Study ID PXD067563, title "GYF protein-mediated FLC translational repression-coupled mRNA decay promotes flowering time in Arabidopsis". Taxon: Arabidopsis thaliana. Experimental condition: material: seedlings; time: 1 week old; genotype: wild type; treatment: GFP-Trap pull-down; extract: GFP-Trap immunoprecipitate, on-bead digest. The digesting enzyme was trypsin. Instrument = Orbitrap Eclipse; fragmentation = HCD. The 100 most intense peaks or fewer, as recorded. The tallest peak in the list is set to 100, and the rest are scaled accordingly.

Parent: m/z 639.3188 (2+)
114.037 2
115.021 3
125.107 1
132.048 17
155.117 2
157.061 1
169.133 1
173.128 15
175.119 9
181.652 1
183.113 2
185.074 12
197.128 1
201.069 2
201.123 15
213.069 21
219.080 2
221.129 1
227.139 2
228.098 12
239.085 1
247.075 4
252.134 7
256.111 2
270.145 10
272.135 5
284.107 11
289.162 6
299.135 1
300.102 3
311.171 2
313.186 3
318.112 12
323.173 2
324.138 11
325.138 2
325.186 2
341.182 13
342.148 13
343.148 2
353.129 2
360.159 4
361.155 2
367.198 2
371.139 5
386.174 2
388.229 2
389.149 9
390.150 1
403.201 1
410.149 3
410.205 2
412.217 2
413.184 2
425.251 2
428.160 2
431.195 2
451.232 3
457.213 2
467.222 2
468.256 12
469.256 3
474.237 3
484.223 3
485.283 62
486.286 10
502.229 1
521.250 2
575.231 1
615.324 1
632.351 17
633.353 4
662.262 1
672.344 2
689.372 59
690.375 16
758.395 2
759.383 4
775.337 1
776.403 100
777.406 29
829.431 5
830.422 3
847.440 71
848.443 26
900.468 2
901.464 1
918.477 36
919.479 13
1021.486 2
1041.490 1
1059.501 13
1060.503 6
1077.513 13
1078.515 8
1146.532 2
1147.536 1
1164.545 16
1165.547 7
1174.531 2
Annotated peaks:
y1: 175.119
y6: 776.403
y7: 847.440
b3: 318.112
b4: 431.195
b5: 502.229
y6-18: 758.395
y6-17: 759.383
y7-18: 829.431
b2-18: 213.069
b3-18: 300.102
b4-18: 413.184
b5-18: 484.223
a4: 403.201
a5: 474.237
internal ALQ: 313.186
y6 isotope: 777.406
y7 isotope: 848.443
Peptide: [+42.0106]-MGSIALQSWSR 99%
Modifications: acetylation on the N-terminus
Elemental formula: C55H88N16O17S
Monoisotopic mass: 1276.6234 Da
Matched intensity: 35%
Bonds covered: 4 of 10
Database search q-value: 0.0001
Precursor neutral mass: 1276.623 Da